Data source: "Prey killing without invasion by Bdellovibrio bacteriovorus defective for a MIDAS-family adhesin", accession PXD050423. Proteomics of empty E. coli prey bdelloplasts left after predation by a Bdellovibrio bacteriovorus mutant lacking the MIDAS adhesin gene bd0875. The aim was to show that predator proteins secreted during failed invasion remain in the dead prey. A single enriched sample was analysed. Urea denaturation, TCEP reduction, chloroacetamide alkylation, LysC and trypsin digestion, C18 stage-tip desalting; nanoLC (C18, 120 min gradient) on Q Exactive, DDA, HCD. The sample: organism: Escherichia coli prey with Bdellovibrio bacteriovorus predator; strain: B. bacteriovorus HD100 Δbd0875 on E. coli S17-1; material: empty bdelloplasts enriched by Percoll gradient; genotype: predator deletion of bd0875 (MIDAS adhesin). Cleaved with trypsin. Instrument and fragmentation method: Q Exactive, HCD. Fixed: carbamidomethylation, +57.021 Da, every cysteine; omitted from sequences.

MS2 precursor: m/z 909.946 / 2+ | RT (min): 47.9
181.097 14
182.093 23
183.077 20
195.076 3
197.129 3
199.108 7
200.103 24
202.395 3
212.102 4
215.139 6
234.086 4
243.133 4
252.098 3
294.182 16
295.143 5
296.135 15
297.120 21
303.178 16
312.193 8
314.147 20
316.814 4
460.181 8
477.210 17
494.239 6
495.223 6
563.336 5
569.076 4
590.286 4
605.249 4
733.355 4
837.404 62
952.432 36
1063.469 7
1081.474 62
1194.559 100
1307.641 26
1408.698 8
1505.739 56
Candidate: QANPTIIEDNCFIGAR
ID confidence: confident
Not ruled out: none close
Molecular formula: C77H123N23O26S
Explained intensity: 90%
Backbone bonds with an ion: 10 of 15
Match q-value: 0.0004
Precursor neutral mass: 1817.877 Da
Order taken from the database: Q1-A2, N10-C11, F12-I13, G14-R16
Identified fragments: y3 at 303.178, y5 at 563.336, y7 at 837.404, y8 at 952.432, y9 at 1081.474, y10 at 1194.559, y11 at 1307.641, y12 at 1408.698, y13 at 1505.739, b2 at 200.103, b3 at 314.147, y9-H2O at 1063.469, b2-H2O at 182.093, b2-NH3 at 183.077, b3-H2O at 296.135, b3-NH3 at 297.120, b5-H2O at 494.239, b5-NH3 at 495.223, int. PT-H2O at 181.097, int. TI-H2O at 197.129, int. PT at 199.108, int. NP at 212.102, int. TI at 215.139, int. IE at 243.133, int. PTI-H2O at 294.182, int. PTI at 312.193